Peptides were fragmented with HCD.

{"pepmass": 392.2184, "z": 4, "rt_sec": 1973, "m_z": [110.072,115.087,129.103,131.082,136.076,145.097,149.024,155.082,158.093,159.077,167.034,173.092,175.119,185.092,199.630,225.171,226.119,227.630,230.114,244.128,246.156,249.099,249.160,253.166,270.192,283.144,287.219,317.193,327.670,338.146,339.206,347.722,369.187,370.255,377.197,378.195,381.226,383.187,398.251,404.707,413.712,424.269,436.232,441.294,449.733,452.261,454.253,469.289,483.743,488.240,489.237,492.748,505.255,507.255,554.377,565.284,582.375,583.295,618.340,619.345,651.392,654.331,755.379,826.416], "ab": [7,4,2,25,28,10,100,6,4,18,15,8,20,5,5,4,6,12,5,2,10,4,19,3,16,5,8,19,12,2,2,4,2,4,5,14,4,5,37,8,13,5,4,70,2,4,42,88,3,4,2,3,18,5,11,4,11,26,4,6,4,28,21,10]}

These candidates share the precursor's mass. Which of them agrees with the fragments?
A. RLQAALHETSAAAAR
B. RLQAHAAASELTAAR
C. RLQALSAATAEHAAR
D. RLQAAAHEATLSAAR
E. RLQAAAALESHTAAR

Answer: C, RLQALSAATAEHAAR.

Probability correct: 99%
Fragment assignments: 110.072 imm(H), 131.082 int(SA-CO), 145.097 int(AT-CO), 155.082 int(AT-H2O), 158.093 y1-NH3, 159.077 int(SA), 173.092 int(AT), 175.119 y1, 199.630 b3^2, 226.119 int(AAT-H2O), 227.630 y4^2, 230.114 int(SAA), 244.128 int(AAT), 246.156 y2, 253.166 b2-NH3, 270.192 b2, 283.144 y5-H2O^2, 317.193 y3, 327.670 y6^2, 338.146 int(AEH), 369.187 y7-H2O^2, 370.255 a3, 378.195 y7^2, 381.226 b3-NH3, 398.251 b3, 404.707 y8-H2O^2, 413.712 y8^2, 441.294 a4, 452.261 b4-NH3, 454.253 y4, 469.289 b4, 483.743 y10-H2O^2, 492.748 y10^2, 554.377 a5, 565.284 y5-H2O, 582.375 b5, 583.295 y5, 651.392 b6-H2O, 654.331 y6, 755.379 y7, 826.416 y8